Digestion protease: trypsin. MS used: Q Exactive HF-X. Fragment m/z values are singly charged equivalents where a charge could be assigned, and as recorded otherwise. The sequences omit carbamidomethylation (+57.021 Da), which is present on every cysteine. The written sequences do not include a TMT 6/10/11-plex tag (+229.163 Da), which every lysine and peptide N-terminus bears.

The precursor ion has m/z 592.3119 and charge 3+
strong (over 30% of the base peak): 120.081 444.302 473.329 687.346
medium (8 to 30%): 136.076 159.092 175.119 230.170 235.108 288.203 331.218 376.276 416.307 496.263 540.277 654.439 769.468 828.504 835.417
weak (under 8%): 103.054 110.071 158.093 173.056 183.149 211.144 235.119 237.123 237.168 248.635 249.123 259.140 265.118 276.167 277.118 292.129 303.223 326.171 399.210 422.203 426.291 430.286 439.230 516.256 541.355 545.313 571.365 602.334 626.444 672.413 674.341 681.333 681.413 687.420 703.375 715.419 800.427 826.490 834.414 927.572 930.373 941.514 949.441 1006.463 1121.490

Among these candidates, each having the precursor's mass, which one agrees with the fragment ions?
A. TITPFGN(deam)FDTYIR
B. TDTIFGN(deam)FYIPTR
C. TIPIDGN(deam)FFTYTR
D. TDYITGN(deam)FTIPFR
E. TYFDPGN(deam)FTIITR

TIPIDGN(deam)FFTYTR, option C. b and y ions that find a matching peak: 4 for A, 3 for B, 16 for C, 2 for D and 3 for E.

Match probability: 0.99
Annotated peaks: y1 (175.119); y2 (276.167); y3 (439.230); y4 (540.277); y5 (687.346); y6 (834.414); y7 (949.441); y8 (1006.463); y9 (1121.490); b1 (331.218); b2 (444.302); b3 (541.355); b4 (654.439); b5 (769.468); b6 (826.490); b7 (941.514); y1-NH3 (158.093); y2-NH3 (259.140); y3-NH3 (422.203); b2-H2O (426.291); a1 (303.223); a2 (416.307); a4 (626.444); internal DG (173.056); internal IP-CO (183.149); internal IP (211.144); internal TY-CO (237.123); internal FT (249.123); internal TY (265.118); internal PID (326.171); imm. F (120.081); imm. Y (136.076); intact tag (230.170)